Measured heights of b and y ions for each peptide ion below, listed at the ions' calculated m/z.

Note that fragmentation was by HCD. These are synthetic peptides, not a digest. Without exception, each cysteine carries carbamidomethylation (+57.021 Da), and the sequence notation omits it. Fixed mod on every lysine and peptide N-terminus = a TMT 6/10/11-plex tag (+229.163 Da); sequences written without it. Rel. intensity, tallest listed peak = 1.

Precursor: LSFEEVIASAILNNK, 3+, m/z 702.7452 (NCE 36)
• 359.226: 0.01 <y4(2+)>
• 376.276: 0.21 <y1>
• 430.286: 0.02 <b2>
• 490.319: 0.24 <y2>
• 577.355: 0.05 <b3>
• 604.362: 0.64 <y3>
• 706.397: 0.13 <b4>
• 717.446: 0.47 <y4>
• 830.530: 0.20 <y5>
• 835.440: 0.76 <b5>
• 901.567: 0.06 <y6>
• 934.508: 1.00 <b6>
• 988.599: 0.10 <y7>
• 1047.592: 0.15 <b7>
• 1059.636: 0.07 <y8>
• 1118.630: 0.08 <b8>
• 1205.661: 0.04 <b9>
• 1276.699: 0.02 <b10>

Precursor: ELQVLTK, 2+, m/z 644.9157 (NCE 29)
• 359.213: 0.91 <b1>
• 376.276: 0.44 <y1>
• 472.297: 0.63 <b2>
• 477.323: 0.63 <y2>
• 590.407: 1.00 <y3>
• 600.355: 0.74 <b3>
• 689.476: 0.60 <y4>
• 699.424: 0.85 <b4>
• 812.508: 0.60 <b5>
• 817.534: 0.64 <y5>
• 913.556: 0.31 <b6>
• 930.619: 0.72 <y6>

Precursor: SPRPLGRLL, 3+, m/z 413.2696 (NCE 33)
• 132.102: 0.13 <y1>
• 245.186: 0.07 <y2>
• 285.682: 0.93 <b3(2+)>
• 317.202: 0.59 <b1>
• 334.208: 0.03 <b4(2+)>
• 334.726: 0.21 <y6(2+)>
• 390.750: 0.07 <b5(2+)>
• 412.777: 0.03 <y7(2+)>
• 419.261: 0.16 <b6(2+)>
• 458.309: 0.42 <y4>
• 461.303: 0.18 <y8(2+)>
• 570.356: 0.05 <b3>
• 571.393: 0.21 <y5>
• 668.445: 1.00 <y6>

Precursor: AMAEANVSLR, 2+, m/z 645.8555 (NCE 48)
• 175.119: 1.00 <y1>
• 288.203: 0.14 <y2>
• 301.207: 0.69 <b1>
• 375.235: 0.13 <y3>
• 432.248: 0.46 <b2>
• 474.303: 0.07 <y4>
• 503.285: 0.47 <b3>
• 588.346: 0.04 <y5>
• 632.328: 0.73 <b4>
• 659.383: 0.15 <y6>
• 703.365: 0.43 <b5>
• 788.426: 0.02 <y7>
• 817.408: 0.33 <b6>
• 859.463: 0.05 <y8>
• 916.476: 0.03 <b7>
• 990.504: 0.04 <y9>
• 1003.508: 0.01 <b8>

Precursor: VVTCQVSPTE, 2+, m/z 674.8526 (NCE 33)
• 148.060: 0.04 <y1>
• 249.108: 0.34 <y2>
• 329.239: 0.12 <b1>
• 346.161: 1.00 <y3>
• 428.307: 0.21 <b2>
• 433.193: 0.30 <y4>
• 529.355: 0.19 <b3>
• 689.385: 0.20 <b4>
• 817.444: 0.67 <b5>
• 916.512: 0.58 <b6>
• 1003.544: 0.78 <b7>

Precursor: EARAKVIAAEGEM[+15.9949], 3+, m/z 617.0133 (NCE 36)
• 166.053: 1.00 <y1>
• 293.679: 0.06 <b3(2+)>
• 295.096: 0.04 <y2>
• 352.117: 0.08 <y3>
• 359.213: 0.17 <b1>
• 430.250: 0.01 <b2>
• 507.827: 0.07 <b5(2+)>
• 552.197: 0.03 <y5>
• 557.361: 0.14 <b6(2+)>
• 586.351: 0.03 <b3>
• 613.903: 0.25 <b7(2+)>
• 649.421: 0.49 <b8(2+)>
• 657.388: 0.04 <b4>
• 684.940: 0.44 <b9(2+)>
• 745.914: 0.03 <y12(2+)>
• 749.461: 0.58 <b10(2+)>
• 777.972: 0.58 <b11(2+)>
• 842.493: 0.51 <b12(2+)>